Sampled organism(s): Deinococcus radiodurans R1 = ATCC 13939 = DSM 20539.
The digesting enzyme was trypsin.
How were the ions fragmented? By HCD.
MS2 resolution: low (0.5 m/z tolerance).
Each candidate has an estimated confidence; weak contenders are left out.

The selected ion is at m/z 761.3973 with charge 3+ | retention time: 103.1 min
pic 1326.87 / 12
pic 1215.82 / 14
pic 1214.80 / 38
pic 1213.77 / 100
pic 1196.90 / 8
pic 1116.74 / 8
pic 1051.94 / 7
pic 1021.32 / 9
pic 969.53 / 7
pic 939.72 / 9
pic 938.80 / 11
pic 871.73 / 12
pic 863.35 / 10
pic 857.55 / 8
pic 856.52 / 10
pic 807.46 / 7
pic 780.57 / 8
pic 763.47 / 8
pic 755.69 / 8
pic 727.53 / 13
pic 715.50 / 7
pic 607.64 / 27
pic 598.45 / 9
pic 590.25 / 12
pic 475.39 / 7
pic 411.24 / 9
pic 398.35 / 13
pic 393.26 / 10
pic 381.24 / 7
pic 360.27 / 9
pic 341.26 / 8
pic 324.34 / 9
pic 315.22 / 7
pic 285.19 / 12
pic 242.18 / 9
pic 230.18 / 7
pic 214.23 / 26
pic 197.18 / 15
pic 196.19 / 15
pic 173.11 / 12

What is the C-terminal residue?
Residue: arginine (R).

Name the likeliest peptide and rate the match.
1. QIVSINTSLIPFLEHDDANR	very high

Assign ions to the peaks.
y3 = 360.27 | y4 = 475.39 | y5 = 590.25 | y6 = 727.53 | y7 = 856.52 | y8 = 969.53 | y9 = 1116.74 | y10 = 1213.77 | y10^2+ = 607.64 | y11 = 1326.87 | y15^2+ = 871.73 | y18^2+ = 1021.32 | b2 = 242.18 | b3 = 341.26 | y10-18^2+ = 598.45 | b3-17 = 324.34 | b4-17 = 411.24 | b9-18 = 938.80 | b10-18 = 1051.94 | a2 = 214.23 | y10 M+1 = 1214.80

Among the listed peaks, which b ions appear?
b2 and b3.

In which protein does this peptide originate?
DNA-directed RNA polymerase subunit beta (rpoB, Q9RVV9), residues 568 to 587.